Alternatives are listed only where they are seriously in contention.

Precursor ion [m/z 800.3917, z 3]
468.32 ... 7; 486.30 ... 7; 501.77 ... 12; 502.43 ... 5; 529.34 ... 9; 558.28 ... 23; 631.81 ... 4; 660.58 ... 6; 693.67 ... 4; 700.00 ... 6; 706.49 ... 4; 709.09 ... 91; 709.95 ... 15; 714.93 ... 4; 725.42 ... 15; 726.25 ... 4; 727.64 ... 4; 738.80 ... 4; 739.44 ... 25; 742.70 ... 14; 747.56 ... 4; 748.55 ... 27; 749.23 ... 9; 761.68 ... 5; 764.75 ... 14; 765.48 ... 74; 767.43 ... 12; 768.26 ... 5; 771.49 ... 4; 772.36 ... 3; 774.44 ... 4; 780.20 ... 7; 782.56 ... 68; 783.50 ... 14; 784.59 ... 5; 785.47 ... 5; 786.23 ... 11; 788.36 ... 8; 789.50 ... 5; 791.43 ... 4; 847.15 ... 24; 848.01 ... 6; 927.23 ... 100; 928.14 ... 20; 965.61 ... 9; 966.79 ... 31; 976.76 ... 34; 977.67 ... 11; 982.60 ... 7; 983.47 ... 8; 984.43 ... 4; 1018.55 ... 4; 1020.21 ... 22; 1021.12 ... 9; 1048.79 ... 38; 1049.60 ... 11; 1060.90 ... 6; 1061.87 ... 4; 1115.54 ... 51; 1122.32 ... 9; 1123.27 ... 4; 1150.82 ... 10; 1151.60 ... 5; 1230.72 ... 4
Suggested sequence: VGFGSVC[Carbamidomethyl]EFPGPYPGYSAVRPR
Conf.: 99%
Mods: carbamidomethylation on C7
Molecular formula: C110H159N29O30S
Error: +0.2 ppm
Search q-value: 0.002
Measured neutral mass: 2398.153 Da
Residues whose order the peaks leave open: P12-Y13, P14-R22
Fragment matches: 501.77 is y9++, 631.81 is y11++, 660.58 is y12++, 709.09 is y13++, 782.56 is y14++, 847.15 is y15++, 927.23 is y16++, 976.76 is y17++, 1020.21 is y18++, 1048.79 is y19++, 1122.32 is y20++, 1150.82 is y21++, 983.47 is b9, 529.34 is b6-H2O, 767.43 is b15-H2O++ or y21+++, 984.43 is b9 13C

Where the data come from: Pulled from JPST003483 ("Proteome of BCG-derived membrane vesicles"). The sample is from Mycobacterium tuberculosis variant bovis BCG. Vesicle proteins (10 µg) separated by 12% SDS-PAGE, Coomassie stained, 4 gel pieces per lane excised, reduced, alkylated, trypsin in-gel digested; nanoLC-MS/MS on Orbitrap Velos Pro with Advance UHPLC. Sample details: strain: BCG; material: membrane vesicles; extract: SDS-PAGE in-gel tryptic digest. Peptides were produced with trypsin as the protease. The instrument in this experiment was LTQ Orbitrap Velos Pro. Low-resolution MS/MS; allow 0.5 m/z on fragment masses.